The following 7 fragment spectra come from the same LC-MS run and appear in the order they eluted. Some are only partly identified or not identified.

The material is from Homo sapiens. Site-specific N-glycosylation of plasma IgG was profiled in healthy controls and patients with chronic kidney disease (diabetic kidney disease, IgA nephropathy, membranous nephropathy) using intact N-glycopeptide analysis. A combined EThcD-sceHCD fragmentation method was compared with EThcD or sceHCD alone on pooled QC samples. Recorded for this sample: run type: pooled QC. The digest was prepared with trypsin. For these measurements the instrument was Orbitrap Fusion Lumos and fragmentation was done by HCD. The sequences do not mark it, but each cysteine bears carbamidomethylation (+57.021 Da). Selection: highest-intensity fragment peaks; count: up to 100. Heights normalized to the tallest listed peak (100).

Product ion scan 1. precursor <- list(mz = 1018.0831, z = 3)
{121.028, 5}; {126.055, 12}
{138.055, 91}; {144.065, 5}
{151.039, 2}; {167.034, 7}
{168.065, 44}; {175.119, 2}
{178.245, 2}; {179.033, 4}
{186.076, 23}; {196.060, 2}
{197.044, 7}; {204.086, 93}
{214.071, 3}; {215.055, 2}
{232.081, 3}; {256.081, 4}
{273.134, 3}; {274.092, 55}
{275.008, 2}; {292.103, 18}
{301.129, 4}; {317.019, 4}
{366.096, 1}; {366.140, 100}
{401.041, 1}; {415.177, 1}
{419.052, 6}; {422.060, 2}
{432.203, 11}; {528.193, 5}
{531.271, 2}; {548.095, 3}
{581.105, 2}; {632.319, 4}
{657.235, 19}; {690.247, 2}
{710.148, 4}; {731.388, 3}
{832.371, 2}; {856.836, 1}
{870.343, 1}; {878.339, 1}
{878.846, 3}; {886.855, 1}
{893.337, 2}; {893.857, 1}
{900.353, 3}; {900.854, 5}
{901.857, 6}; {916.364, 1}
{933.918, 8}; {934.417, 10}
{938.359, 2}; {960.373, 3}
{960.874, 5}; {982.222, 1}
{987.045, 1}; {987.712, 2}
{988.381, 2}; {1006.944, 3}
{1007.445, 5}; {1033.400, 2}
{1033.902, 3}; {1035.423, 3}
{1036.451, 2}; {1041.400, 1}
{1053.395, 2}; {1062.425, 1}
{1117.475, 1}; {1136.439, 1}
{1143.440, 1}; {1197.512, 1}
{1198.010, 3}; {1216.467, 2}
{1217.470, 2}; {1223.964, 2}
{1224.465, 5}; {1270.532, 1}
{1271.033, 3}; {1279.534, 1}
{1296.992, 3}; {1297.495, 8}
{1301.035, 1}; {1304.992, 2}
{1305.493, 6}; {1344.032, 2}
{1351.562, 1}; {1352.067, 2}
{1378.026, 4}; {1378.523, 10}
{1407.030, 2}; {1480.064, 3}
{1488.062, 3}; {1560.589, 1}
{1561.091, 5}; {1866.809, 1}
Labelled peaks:
* 138.055 = oxonium HexNAc fragment
* 144.065 = oxonium HexNAc fragment
* 168.065 = oxonium HexNAc-2H2O
* 175.119 = y1
* 186.076 = oxonium HexNAc-H2O
* 204.086 = oxonium HexNAc
* 273.134 = a2
* 274.092 = oxonium NeuAc-H2O
* 292.103 = oxonium NeuAc
* 301.129 = b2
* 366.140 = oxonium HexHexNAc
* 415.177 = y3-NH3
* 432.203 = y3
* 528.193 = oxonium Hex2HexNAc
* 531.271 = y4
* 632.319 = y5
* 657.235 = oxonium HexHexNAcNeuAc
* 731.388 = y6
* 832.371 = Y0++
* 933.918 = Y1++
* 934.417 = Y1++ 13C
* 1197.512 = Y4++
* 1198.010 = Y4++ 13C
Matches:
  HYTNSSQDVTVPCR plus an N-glycan near 1386 Da; its composition is open, taking the precursor as the M+2 isotope peak [good, 90%]

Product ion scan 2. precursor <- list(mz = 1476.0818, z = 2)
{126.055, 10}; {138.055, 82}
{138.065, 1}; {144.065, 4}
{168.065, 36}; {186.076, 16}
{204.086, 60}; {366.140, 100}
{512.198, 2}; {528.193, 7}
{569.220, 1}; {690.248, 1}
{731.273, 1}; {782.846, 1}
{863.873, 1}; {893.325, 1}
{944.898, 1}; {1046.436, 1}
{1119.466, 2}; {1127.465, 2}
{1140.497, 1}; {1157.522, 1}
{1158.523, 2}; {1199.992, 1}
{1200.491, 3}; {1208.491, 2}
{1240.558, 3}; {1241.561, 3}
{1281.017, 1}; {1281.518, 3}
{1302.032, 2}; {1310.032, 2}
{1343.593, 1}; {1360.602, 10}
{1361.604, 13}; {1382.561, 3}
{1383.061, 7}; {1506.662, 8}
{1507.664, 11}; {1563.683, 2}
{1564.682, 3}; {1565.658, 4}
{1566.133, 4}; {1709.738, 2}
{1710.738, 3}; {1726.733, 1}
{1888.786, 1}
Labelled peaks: no ion series assigned
Matches: unidentified

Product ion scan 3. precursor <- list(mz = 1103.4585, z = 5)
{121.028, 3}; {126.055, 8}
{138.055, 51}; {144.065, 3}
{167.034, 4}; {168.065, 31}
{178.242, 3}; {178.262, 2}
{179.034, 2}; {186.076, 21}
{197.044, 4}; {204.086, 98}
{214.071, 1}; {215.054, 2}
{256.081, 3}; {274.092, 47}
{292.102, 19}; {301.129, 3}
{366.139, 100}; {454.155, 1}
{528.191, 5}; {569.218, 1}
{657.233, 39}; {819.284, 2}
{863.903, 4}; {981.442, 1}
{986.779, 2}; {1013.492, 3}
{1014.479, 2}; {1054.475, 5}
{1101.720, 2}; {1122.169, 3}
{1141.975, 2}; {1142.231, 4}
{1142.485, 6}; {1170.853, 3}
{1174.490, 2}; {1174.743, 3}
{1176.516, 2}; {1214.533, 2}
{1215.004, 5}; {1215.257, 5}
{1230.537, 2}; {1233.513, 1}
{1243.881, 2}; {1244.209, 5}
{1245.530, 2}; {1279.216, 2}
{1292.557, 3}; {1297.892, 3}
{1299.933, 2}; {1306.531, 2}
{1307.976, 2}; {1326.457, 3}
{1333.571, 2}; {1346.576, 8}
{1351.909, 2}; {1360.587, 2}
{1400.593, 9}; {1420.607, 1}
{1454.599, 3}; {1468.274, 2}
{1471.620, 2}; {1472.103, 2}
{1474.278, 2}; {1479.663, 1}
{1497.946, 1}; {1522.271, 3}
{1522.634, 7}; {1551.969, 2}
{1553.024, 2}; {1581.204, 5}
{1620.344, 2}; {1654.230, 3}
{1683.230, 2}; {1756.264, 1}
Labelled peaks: no ion series assigned
Matches: unassigned

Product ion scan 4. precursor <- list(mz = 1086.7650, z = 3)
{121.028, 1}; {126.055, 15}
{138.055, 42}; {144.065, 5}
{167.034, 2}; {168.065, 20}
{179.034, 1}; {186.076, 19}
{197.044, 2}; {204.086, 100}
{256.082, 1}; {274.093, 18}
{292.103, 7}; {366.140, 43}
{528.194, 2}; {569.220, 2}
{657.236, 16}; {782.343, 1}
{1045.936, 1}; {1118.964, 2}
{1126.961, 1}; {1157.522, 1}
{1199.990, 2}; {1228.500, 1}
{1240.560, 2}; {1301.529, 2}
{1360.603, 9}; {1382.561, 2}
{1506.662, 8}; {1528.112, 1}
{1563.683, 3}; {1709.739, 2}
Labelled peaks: no ion series assigned
Matches: no reliable match

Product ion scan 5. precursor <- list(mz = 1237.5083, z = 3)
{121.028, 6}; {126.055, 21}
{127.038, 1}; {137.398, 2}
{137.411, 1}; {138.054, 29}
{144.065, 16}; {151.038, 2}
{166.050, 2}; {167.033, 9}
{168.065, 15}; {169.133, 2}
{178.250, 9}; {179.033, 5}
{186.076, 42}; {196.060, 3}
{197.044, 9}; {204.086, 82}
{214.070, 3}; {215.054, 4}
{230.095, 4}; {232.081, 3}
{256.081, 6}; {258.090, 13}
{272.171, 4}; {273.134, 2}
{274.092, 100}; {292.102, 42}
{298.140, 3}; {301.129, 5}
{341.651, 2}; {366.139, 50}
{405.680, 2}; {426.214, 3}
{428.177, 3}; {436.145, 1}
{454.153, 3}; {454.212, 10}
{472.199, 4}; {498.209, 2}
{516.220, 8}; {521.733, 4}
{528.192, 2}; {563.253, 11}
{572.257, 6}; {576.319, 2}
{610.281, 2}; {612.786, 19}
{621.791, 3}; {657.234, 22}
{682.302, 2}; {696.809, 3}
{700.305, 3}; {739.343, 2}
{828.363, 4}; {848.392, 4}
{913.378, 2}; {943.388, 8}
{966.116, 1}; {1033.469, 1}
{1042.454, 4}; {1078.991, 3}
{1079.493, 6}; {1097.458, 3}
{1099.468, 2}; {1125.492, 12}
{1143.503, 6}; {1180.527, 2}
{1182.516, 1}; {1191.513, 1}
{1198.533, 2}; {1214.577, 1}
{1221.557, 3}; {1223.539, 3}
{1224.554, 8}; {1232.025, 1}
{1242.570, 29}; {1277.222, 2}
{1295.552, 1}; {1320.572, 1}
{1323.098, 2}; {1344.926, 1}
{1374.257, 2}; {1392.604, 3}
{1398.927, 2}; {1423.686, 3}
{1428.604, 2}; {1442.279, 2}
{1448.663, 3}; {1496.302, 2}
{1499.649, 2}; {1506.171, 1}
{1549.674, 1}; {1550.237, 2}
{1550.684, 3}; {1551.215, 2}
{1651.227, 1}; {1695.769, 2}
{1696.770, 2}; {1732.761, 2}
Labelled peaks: no ion series assigned
Matches: not identified

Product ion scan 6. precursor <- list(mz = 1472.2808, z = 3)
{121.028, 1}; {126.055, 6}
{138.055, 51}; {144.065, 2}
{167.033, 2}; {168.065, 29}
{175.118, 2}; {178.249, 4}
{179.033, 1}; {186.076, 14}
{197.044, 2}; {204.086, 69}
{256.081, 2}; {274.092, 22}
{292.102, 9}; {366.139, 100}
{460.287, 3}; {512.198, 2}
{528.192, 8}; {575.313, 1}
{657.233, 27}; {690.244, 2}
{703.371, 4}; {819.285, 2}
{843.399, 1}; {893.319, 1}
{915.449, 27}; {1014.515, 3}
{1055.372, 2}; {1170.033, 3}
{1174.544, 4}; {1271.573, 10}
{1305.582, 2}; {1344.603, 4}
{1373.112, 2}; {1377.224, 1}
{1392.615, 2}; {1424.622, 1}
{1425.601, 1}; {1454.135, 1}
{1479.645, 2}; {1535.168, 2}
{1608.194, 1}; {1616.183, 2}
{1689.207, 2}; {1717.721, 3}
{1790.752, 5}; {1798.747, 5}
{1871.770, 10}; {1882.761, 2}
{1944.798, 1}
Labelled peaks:
* 138.055 = oxonium HexNAc fragment
* 144.065 = oxonium HexNAc fragment
* 168.065 = oxonium HexNAc-2H2O
* 175.118 = y1
* 186.076 = oxonium HexNAc-H2O
* 204.086 = oxonium HexNAc
* 274.092 = oxonium NeuAc-H2O
* 292.102 = oxonium NeuAc
* 366.139 = oxonium HexHexNAc
* 460.287 = y4
* 528.192 = oxonium Hex2HexNAc
* 575.313 = y5
* 657.233 = oxonium HexHexNAcNeuAc
* 703.371 = y6
* 843.399 = b8-NH3
* 915.449 = y8
* 1014.515 = y9
* 1170.033 = Y0++
* 1174.544 = y10
* 1271.573 = Y1++
* 1305.582 = y11
* 1373.112 = Y2++
* 1392.615 = y12
* 1424.622 = b13
* 1454.135 = Y3++
* 1479.645 = y13
* 1535.168 = Y4++
* 1616.183 = Y5++
Matches:
  GLTFQQNASSMCVPDQDTAIR carrying about 2076 Da of N-glycan of unsettled composition [good, 90%]

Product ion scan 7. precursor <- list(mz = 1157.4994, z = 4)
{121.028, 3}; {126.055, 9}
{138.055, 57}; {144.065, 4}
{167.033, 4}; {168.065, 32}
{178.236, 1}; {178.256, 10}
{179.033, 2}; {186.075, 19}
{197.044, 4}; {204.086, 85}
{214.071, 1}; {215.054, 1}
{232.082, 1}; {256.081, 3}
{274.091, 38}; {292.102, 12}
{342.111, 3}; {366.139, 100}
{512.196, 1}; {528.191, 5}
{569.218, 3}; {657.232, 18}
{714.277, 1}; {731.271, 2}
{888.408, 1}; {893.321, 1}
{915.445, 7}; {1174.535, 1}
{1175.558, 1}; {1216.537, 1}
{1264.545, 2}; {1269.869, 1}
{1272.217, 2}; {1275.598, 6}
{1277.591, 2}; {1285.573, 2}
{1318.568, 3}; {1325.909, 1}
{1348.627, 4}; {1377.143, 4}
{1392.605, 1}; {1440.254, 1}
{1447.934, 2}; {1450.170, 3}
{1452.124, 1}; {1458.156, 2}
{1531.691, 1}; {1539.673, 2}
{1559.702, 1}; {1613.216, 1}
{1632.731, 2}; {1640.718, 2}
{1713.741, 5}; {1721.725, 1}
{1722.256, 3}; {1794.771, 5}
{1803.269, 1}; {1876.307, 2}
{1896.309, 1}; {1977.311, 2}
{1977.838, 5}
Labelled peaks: no ion series assigned
Matches: none found